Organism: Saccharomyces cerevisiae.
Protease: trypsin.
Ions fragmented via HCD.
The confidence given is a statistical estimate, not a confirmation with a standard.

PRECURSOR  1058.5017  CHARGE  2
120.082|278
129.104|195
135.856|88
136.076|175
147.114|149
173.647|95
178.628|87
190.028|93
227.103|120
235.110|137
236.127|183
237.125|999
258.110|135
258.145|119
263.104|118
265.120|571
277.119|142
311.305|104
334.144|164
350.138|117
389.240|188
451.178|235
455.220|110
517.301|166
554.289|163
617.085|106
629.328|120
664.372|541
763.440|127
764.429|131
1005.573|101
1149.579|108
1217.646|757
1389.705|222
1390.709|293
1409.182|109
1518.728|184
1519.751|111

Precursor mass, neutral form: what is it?
That works out to 2114.989 Da: (m/z − 1.00728) × 2.

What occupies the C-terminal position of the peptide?
K = lysine.

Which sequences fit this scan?
TYADFEGDPDELVFQLEK
Confidence in the match: good
Next best: none

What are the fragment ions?
147.114: y1, 389.240: y3, 517.301: y4, 664.372: y5, 763.440: y6, 1005.573: y8, 1217.646: y10, 1389.705: y12, 1518.728: y13, 265.120: b2, 451.178: b4, 129.104: y1-H2O, 258.145: y2-H2O, 237.125: a2, 235.110: internal-YA, 263.104: internal-DF, 277.119: internal-FE, 334.144: internal-ADF, 350.138: internal-YAD, 554.289: internal-PDELV, 120.082: imm F, 136.076: imm Y, 1390.709: y12 iso1

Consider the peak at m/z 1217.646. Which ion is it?
The signal at m/z 1217.646 corresponds to y10, namely the last 10 residues (PDELVFQLEK), charge 1+.

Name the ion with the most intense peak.
m/z 237.125, ion a2, the first 2 residues (TY), charge 1+, minus CO.

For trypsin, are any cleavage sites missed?
No, none.